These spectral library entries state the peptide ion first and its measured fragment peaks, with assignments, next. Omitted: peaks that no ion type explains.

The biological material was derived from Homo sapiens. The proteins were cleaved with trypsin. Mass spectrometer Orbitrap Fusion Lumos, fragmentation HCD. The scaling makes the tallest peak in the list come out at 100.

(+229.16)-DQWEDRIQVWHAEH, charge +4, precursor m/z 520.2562
110.0713 / 62 immonium H
156.0769 / 51 y1
159.0918 / 100 immonium W
209.1034 / 14 internal HA
230.1704 / 19 cleaved tag
247.1114 / 19 y4^2
267.1090 / 18 y2-H2O
285.1197 / 17 y2
324.1456 / 9 internal WH
338.1468 / 17 y3-H2O
345.1980 / 23 b1
356.1567 / 33 y3
445.2600 / 7 a2
473.2555 / 38 b2
475.2050 / 6 y4-H2O
493.2153 / 31 y4
513.2774 / 6 internal DRIQ
530.2572 / 19 b6^2
586.7993 / 19 b7^2
650.8273 / 84 b8^2
659.3302 / 15 b3
679.2947 / 11 y5
700.3618 / 36 b9^2
710.3418 / 6 y11^2
788.3756 / 9 b4
793.3980 / 16 b10^2
903.4005 / 7 b5
Estimated confidence: almost certain

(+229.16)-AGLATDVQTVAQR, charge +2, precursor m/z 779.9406
112.0867 / 3 immonium R-NH3
158.0923 / 4 y1-NH3
175.1184 / 46 y1
200.1020 / 5 internal AQ
201.1226 / 5 internal TV
228.1333 / 6 internal VQ
230.1697 / 56 cleaved tag
273.2121 / 23 a1
286.1492 / 13 y2-NH3
301.2069 / 26 b1
303.1784 / 7 y2
357.1889 / 12 y3-NH3
358.2289 / 27 b2
374.2142 / 12 y3
443.3179 / 24 a3
471.3129 / 33 b3
473.2809 / 6 y4
542.3497 / 31 b4
574.3268 / 12 y5
643.3959 / 13 b5
702.3876 / 14 y6
758.4247 / 100 b6
770.9342 / 20 p-H2O^2
771.4217 / 7 p-NH3^2
801.4583 / 95 y7
857.4919 / 42 b7
916.4889 / 13 y8
985.5488 / 25 b8
1017.5327 / 22 y9
1068.5750 / 11 b9-H2O
1086.5930 / 20 b9
1088.5654 / 36 y10
1185.6675 / 9 b10
1201.6425 / 9 y11
1256.6920 / 11 b11
1258.6716 / 36 y12
1384.7539 / 8 b12
Estimated confidence: almost certain

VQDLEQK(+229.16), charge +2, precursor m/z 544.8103
200.1398 / 2 a2
201.1232 / 11 internal DL-CO
211.1077 / 21 b2-NH3
215.1392 / 2 internal LE-CO
228.1343 / 27 b2
229.1177 / 4 internal DL
230.1702 / 37 cleaved tag
240.0981 / 2 internal EQ-H2O
243.1339 / 3 internal LE
244.0928 / 27 internal QD
258.1087 / 2 internal EQ
326.1354 / 9 b3-NH3
340.1514 / 3 internal DLE-H2O
343.1617 / 46 b3
357.1773 / 7 internal QDL
358.1597 / 3 internal DLE
376.2762 / 67 y1
428.2489 / 4 a4
456.2438 / 2 b4
486.2719 / 10 y6-H2O^2
487.3083 / 19 y2-NH3
504.3351 / 73 y2
615.3659 / 16 y3-H2O
616.3522 / 4 y3-NH3
633.3773 / 68 y3
746.4604 / 38 y4
843.4794 / 5 y5-H2O
844.4612 / 6 y5-NH3
861.4871 / 100 y5
972.5186 / 11 y6-NH3
Estimated confidence: almost certain